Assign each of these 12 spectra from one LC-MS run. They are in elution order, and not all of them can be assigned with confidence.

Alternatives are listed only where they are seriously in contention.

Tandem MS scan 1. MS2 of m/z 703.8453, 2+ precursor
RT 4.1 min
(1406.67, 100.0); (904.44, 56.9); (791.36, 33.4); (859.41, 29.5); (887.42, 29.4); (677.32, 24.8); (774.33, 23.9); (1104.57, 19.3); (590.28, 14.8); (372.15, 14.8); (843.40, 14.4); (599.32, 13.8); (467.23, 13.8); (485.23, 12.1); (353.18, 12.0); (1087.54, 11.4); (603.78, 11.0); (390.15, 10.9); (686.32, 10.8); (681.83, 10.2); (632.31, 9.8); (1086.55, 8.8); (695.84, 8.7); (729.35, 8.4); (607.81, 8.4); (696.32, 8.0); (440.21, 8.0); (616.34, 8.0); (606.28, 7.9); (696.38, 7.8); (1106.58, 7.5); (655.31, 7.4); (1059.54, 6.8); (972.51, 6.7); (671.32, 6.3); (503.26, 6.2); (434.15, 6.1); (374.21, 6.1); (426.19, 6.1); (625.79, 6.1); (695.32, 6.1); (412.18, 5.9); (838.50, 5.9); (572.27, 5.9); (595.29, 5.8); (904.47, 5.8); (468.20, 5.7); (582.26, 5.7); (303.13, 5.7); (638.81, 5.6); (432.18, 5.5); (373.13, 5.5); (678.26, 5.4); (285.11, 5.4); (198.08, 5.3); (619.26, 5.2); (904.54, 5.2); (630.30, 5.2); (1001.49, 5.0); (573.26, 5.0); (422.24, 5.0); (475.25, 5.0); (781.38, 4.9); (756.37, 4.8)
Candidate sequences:
1. SSQSLLNSSNQKN: good
Formula: C55H95N19O24 | Error: -2.6 ppm | Bonds covered: 5 of 12 | Neutral mass: 1405.676 Da
Ions assigned:
ion	m/z
b3+	303.13
b4-H2O+	372.15
b4-NH3+	373.13
b5-H2O+	485.23
y4+	503.26
y5-H2O+	572.27
y5-NH3+	573.26
y5+	590.28
y11-H2O++	607.81
b6+	616.34
y6+	677.32
precursor-NH3++	695.32
y7-NH3+	774.33
y7+	791.36
b9-NH3+	887.42
b9+	904.44
y10-H2O+	1086.55
y10-NH3+	1087.54
y10+	1104.57

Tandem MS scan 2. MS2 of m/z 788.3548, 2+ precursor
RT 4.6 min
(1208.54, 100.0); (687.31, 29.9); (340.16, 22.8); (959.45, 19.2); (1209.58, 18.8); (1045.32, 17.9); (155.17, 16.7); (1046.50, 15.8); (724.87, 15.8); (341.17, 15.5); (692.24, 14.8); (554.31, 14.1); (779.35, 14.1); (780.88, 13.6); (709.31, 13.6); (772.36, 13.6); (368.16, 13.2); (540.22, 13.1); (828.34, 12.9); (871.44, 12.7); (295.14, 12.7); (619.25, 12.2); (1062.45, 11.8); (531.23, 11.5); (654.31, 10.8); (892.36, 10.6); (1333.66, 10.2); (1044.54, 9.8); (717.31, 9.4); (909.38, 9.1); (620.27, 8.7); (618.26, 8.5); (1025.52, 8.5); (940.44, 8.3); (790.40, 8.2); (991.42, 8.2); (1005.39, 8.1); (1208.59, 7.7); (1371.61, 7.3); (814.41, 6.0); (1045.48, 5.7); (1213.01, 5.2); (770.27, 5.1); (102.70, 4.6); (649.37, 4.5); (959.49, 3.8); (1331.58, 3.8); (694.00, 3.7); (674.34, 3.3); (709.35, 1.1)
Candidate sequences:
1. (+57.02)-FYYSSGSSSPTHAK: speculative
Neutral mass: 1574.695 Da
Ions assigned:
ion	m/z
a2+	340.16
b2+	368.16
b3+	531.23
b4+	618.26
precursor-H2O++	779.35
y8+	814.41
y9+	871.44
y10-H2O+	940.44
b9-H2O+	1005.39
y11+	1045.48
y12+	1208.54
y13+	1371.61

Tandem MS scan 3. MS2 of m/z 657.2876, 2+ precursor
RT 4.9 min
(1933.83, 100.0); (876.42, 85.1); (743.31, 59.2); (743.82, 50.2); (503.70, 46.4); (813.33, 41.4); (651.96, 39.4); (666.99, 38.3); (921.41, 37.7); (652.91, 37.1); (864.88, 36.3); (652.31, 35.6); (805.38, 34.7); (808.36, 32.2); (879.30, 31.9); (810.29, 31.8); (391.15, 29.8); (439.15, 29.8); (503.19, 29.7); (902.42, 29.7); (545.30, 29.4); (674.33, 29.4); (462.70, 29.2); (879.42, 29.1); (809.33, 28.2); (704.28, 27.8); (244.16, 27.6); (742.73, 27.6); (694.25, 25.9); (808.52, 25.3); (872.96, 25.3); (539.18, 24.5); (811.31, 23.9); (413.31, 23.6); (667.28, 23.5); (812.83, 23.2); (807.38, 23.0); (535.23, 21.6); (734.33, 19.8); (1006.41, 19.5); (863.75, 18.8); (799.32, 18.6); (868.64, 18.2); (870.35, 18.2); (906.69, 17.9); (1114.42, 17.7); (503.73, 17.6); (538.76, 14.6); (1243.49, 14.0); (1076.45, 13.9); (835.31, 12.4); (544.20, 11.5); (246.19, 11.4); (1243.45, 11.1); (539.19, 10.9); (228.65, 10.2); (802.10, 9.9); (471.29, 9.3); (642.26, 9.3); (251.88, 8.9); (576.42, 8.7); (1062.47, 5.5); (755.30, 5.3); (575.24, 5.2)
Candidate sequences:
1. HNDAAMETEAPK: fair
Neutral mass: 1312.561 Da
Ions assigned:
ion	m/z
y2+	244.16
y5+	545.30
b11-H2O++	575.24
y6+	674.33
y7+	805.38
b8+	870.35
y8+	876.42
y10+	1062.47

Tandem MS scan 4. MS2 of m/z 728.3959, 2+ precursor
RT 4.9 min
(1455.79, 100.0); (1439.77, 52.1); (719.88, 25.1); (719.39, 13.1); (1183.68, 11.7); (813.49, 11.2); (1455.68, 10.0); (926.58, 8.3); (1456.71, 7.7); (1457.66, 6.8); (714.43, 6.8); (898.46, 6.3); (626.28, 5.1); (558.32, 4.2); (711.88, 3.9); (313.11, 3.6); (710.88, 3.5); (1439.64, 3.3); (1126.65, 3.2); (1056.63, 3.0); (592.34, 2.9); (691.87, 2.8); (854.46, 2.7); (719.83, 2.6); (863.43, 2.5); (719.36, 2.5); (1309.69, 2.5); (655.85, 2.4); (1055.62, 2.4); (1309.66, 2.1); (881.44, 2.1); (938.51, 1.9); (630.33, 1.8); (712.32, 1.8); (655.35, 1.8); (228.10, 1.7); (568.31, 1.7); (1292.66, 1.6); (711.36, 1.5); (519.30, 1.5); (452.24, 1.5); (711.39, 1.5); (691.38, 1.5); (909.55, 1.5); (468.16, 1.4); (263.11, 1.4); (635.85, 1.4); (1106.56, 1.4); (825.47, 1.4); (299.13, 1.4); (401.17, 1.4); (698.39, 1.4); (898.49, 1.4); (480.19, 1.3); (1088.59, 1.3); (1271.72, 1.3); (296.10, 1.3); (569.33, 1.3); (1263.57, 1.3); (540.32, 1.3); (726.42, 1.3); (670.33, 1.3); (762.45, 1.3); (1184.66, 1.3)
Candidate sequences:
1. (+57.02)-QSGAELVRPGASVK: fair
Neutral mass: 1454.777 Da
Ions assigned:
ion	m/z
b3-NH3+	313.11
b4+	401.17
y10-H2O++	519.30
y6-H2O+	540.32
y6+	558.32
y12++	592.34
b6-NH3+	626.28
y13++	635.85
b13++	655.35
b13++ M+1	655.85
y7+	714.43
precursor-H2O++	719.39
precursor-NH3++	719.88
y8+	813.49
b8-NH3+	881.44
b8+	898.46
y9-NH3+	909.55
y9+	926.58
y10+	1055.62
y10+ M+1	1056.63
b11-NH3+	1106.56
y11+	1126.65
y12+	1183.68
b13-NH3+	1292.66
b13+	1309.69
precursor+	1455.79

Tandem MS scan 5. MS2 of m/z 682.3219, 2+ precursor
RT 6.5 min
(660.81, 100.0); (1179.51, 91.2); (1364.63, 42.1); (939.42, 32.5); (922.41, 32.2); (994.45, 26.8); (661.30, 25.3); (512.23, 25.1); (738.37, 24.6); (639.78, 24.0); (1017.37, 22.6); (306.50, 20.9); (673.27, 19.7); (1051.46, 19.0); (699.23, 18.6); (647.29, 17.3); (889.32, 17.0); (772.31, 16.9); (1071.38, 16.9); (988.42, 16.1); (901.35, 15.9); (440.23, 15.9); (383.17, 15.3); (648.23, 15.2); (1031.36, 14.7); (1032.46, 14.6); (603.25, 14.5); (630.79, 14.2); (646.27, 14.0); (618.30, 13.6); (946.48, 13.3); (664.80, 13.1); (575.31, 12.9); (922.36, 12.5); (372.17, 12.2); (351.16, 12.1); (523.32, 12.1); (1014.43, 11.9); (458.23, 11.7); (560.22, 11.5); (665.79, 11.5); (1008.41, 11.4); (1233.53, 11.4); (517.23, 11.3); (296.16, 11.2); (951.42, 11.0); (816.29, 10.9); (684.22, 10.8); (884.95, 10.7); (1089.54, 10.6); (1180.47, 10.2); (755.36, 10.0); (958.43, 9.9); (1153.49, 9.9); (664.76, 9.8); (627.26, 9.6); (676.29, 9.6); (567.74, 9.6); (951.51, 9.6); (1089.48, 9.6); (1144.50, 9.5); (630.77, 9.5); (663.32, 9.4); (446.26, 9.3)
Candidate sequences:
1. ALE(-18.01)ESNYELEGK: speculative
2. ALEE(-18.01)SNYELEGK: speculative
3. ALEES(-18.01)NYELEGK: speculative
Localization is not certain.
Neutral mass: 1362.629 Da
Ions assigned under the best match:
ion	m/z
b3+	296.16
y4+	446.26
b5+	512.23
y5+	575.31
y6+	738.37
b7-NH3+	772.31
b8-NH3+	901.35
y8-NH3+	922.41
b9-NH3+	1014.43
y9-NH3+	1051.46
y10+	1179.51

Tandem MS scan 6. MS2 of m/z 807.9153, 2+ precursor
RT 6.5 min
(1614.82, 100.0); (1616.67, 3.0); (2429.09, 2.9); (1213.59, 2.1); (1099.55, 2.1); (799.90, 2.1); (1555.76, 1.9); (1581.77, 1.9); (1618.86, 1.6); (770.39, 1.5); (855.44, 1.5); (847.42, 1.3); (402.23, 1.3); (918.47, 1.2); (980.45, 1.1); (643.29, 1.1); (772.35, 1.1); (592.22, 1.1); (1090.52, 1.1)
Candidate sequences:
1. RPISAD(+57.02)SAIMNPASK: speculative
2. (+57.02)-RPISADSAIMNPASK: speculative
Localization is not certain.
Neutral mass: 1613.816 Da
Ions assigned under the best match:
ion	m/z
y4+	402.23
b8+	855.44
y9+	918.47
y10+	1090.52
b10+	1099.55
b11+	1213.59
precursor+	1614.82

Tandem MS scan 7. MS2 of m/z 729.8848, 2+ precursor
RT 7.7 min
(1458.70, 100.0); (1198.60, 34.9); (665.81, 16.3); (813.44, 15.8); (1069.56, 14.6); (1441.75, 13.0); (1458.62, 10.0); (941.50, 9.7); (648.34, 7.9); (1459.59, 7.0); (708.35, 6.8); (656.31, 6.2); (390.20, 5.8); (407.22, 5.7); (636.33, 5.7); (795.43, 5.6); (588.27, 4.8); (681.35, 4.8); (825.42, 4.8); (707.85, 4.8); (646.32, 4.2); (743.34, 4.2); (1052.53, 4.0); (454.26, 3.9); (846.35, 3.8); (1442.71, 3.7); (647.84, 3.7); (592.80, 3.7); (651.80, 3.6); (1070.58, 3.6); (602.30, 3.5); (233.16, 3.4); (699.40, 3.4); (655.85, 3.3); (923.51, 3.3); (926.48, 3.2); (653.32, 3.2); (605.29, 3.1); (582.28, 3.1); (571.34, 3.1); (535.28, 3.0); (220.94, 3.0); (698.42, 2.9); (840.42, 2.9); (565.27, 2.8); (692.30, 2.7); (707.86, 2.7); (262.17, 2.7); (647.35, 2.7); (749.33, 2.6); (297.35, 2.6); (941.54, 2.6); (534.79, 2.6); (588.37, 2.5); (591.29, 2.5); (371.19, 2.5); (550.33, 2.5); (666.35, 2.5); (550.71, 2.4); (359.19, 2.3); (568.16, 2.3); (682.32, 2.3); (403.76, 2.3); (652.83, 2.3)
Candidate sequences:
1. FLEQQNQVLQ(-17.03)TK: speculative
2. FLEQQN(-17.03)QVLQTK: speculative
3. FLEQQNQ(-17.03)VLQTK: speculative
Localization is not certain.
Neutral mass: 1457.755 Da
Ions assigned under the best match:
ion	m/z
y3+	359.19
internal-LEQ	371.19
b3+	390.20
y7++	407.22
y4-H2O+	454.26
y9++	535.28
y5+	571.34
y10-NH3++	591.29
b5+	646.32
y11-H2O++	647.35
y11-NH3++	647.84
y6+	699.40
b6-NH3+	743.34
y7-H2O+	795.43
y7+	813.44
y8+	941.50
y9-NH3+	1052.53
y9+	1069.56
y10+	1198.60

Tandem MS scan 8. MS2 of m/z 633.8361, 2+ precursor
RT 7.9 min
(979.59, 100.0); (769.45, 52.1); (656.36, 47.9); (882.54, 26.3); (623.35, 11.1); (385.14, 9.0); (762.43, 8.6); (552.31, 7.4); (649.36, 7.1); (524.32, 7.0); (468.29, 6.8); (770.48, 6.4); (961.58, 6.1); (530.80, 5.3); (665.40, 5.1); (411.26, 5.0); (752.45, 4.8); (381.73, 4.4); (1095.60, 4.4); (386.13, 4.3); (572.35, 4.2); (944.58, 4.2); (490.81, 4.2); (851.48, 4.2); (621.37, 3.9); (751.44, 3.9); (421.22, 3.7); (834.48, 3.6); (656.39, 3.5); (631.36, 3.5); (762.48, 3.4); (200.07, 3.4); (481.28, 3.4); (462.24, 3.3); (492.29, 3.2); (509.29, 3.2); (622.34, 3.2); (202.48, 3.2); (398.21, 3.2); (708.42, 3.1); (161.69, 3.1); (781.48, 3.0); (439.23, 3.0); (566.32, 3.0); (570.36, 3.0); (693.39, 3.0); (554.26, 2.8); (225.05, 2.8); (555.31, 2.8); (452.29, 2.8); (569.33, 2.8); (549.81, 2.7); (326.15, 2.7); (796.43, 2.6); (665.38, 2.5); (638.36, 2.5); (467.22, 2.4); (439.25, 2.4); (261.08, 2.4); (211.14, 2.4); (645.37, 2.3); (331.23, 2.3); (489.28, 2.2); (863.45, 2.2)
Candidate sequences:
1. (+57.02)-DDPIISTHLAK: fair
Neutral mass: 1265.658 Da
Ions assigned:
ion	m/z
internal-PI	211.14
internal-STH	326.15
y3+	331.23
b3+	385.14
internal-PIIS	411.26
internal-ISTH	439.23
y4+	468.29
y9-H2O++	481.28
y5-NH3+	552.31
y5+	569.33
y6-H2O+	638.36
internal-PIISTH	649.36
y6+	656.36
y7-H2O+	751.44
y7+	769.45
y8+	882.54
y9-H2O+	961.58
y9+	979.59

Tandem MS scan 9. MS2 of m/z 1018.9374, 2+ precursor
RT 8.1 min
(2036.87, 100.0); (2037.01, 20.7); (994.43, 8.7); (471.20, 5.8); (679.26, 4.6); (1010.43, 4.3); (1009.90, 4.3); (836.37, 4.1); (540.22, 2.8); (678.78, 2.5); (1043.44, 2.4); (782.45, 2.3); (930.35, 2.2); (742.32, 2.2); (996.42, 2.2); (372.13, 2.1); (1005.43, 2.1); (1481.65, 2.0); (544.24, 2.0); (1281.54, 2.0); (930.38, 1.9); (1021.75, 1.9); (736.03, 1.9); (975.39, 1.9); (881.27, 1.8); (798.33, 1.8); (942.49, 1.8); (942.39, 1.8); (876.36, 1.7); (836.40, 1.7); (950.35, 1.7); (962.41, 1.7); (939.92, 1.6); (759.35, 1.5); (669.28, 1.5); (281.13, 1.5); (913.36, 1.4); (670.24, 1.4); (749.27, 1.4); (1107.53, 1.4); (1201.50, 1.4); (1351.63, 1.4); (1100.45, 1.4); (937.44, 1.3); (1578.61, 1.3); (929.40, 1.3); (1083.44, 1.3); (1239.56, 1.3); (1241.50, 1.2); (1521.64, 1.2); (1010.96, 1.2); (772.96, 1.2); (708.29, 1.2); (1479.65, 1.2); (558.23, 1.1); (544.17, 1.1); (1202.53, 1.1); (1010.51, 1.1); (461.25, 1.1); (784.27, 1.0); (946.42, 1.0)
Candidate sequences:
1. (+57.02)-GPC(+57.02)VSENEIGTGGTC(+57.02)QWK: tentative
Neutral mass: 2035.860 Da
Ions assigned:
ion	m/z
b3+	372.13
y3+	461.25
b4+	471.20
b5-H2O+	540.22
b5+	558.23
b6-H2O+	669.28
y7+	836.37
b8+	930.35
y9+	994.43
precursor-NH3++	1010.43
b9+	1043.44
b10-NH3+	1083.44
b10+	1100.45
y10+	1107.53
b11+	1201.50
b12-NH3+	1241.50
y13+	1479.65
precursor+	2036.87

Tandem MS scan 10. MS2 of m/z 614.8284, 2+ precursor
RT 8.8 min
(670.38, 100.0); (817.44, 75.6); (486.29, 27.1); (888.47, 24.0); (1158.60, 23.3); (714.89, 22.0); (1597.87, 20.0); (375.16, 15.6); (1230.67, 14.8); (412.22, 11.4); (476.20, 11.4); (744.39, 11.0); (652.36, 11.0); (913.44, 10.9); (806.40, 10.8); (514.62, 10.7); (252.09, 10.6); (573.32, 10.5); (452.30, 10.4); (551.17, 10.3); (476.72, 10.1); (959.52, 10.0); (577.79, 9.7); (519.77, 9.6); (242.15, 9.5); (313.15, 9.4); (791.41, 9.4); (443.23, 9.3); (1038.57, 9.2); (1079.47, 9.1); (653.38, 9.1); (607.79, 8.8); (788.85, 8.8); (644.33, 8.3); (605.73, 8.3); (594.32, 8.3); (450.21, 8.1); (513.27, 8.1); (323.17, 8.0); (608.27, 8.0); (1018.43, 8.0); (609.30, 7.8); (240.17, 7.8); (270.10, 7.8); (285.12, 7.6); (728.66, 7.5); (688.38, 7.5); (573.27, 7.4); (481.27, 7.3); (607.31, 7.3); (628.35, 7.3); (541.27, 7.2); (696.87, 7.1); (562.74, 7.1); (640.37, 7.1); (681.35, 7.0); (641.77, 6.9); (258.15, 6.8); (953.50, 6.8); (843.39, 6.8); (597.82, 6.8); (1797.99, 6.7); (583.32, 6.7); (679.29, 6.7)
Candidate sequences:
1. VT(-18.01)SAAFPSPIEK: tentative
2. VTS(-18.01)AAFPSPIEK: speculative
Localization is not certain.
Neutral mass: 1227.642 Da
Ions assigned under the best match:
ion	m/z
a3+	242.15
y2-H2O+	258.15
internal-T(-18.01)SAA	313.15
b4-H2O+	323.17
b5+	412.22
y4+	486.29
b6-H2O+	541.27
y5+	573.32
y6-H2O+	652.36
y6+	670.38
y7+	817.44
y8+	888.47
b10+	953.50
y9+	959.52

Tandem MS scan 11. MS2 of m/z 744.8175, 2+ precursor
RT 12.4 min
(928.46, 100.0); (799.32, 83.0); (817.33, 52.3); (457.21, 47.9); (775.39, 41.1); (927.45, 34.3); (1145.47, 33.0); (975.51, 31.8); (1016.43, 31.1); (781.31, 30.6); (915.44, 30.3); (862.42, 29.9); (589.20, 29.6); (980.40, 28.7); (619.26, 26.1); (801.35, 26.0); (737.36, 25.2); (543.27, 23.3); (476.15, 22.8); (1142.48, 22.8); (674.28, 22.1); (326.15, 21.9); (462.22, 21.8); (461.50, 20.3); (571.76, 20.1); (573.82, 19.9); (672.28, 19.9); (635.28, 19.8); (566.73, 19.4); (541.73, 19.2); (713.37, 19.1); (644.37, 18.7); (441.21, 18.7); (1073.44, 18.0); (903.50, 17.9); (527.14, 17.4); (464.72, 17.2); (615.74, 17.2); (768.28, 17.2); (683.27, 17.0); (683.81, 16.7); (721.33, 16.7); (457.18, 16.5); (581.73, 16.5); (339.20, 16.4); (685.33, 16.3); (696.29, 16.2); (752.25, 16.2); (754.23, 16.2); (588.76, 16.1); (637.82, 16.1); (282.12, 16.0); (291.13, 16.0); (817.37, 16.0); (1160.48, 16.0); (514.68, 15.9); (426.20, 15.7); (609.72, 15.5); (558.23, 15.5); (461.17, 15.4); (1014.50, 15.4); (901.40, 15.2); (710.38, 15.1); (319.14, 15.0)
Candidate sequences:
1. NTQPIMDTDGSYF: good
Formula: C64H93N15O24S | Error: -2.3 ppm | Bonds covered: 7 of 12 | Neutral mass: 1487.620 Da
Ions assigned:
ion	m/z
b3-H2O+	326.15
b4+	441.21
b6+	685.33
b8+	901.40
b9+	1016.43
b10+	1073.44
b11-H2O+	1142.48
y10+	1145.47
b11+	1160.48

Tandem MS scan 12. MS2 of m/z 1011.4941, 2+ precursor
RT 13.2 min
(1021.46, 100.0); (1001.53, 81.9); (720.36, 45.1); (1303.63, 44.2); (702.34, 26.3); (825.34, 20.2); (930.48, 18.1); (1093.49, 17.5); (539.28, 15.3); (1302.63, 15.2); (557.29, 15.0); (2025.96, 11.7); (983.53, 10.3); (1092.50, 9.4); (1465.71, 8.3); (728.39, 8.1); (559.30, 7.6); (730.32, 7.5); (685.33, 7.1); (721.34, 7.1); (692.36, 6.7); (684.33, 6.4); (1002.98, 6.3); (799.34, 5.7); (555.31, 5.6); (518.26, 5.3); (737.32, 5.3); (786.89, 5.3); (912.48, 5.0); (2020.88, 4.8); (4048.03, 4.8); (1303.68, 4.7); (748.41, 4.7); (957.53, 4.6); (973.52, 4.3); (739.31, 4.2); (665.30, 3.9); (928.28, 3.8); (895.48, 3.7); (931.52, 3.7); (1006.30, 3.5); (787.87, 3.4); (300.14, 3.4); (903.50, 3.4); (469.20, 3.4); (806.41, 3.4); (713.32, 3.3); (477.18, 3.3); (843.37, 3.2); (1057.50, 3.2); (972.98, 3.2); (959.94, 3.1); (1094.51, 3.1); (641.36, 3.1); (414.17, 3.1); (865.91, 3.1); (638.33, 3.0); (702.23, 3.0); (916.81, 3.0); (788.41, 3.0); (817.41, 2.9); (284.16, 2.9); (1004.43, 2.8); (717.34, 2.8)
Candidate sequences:
1. TTAPSVYPLAPVC(+57.02)GGTTGSSV: good
Formula: C87H140N22O31S | Error: -1.9 ppm | Bonds covered: 7 of 20 | Neutral mass: 2020.974 Da
Ions assigned:
ion	m/z
internal-PSV	284.16
b6-H2O+	539.28
b6+	557.29
internal-PLAPVC(+57.02)	638.33
y8+	665.30
a7+	692.36
b7-H2O+	702.34
b7+	720.36
b8+	817.41
y9+	825.34
b9-H2O+	912.48
b9+	930.48
b10-H2O+	983.53
b10+	1001.53
precursor-NH3++	1002.98
y11+	1021.46
y12+	1092.50
y14+	1302.63
y15+	1465.71

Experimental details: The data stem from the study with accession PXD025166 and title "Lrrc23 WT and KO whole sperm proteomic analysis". The sample was taken from Mus musculus. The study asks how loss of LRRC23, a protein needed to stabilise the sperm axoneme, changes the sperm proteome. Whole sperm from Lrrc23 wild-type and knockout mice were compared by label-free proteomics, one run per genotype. Sample conditions: material: sperm; genotype: Lrrc23 knockout; extract: urea lysate, trypsin digest. Protease for the digest: trypsin. Spectra were acquired on timsTOF Pro.